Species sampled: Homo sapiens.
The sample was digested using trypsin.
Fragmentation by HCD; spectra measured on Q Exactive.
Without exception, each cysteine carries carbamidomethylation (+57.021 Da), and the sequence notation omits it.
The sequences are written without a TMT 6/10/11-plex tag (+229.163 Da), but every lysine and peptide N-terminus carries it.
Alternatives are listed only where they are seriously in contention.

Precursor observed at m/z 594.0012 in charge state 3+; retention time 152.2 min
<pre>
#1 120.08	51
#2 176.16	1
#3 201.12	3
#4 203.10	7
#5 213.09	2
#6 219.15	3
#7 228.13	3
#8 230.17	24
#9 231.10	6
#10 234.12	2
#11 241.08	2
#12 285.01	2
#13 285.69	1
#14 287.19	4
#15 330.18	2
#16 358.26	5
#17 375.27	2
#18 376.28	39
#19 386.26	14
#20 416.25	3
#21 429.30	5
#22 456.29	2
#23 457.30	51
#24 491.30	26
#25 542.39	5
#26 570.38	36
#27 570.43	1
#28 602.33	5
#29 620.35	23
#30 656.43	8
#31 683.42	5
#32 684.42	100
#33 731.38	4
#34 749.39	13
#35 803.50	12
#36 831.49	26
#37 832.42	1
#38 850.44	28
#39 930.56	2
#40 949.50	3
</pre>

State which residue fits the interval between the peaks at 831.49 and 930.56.
Gap of 99.07 observed, consistent with residue mass 99.07 for valine (V).

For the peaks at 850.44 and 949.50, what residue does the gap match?
The gap amounts to 99.06; the matching residue is valine (V) at residue mass 99.07.

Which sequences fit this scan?
GVAINFVTEEDK
Reliability: confident, 99%

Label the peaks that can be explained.
684.42 b5
457.30 b3
120.08 imm(F)
376.28 y1
570.38 b4
850.44 y5
831.49 b6
491.30 y2
230.17 whole tag
620.35 y3
386.26 b2
749.39 y4
803.50 a6
656.43 a5
203.10 TE-CO internal
231.10 TE internal
358.26 a2
542.39 a4
429.30 a3
602.33 y3-H2O
731.38 y4-H2O
287.19 b1
949.50 y6
228.13 IN internal
201.12 VT internal
930.56 b7
213.09 TE-H2O internal
832.42 y5-H2O

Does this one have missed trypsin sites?
Missed sites: 0.

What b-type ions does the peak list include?
b1, b2, b3, b4, b5, b6 and b7.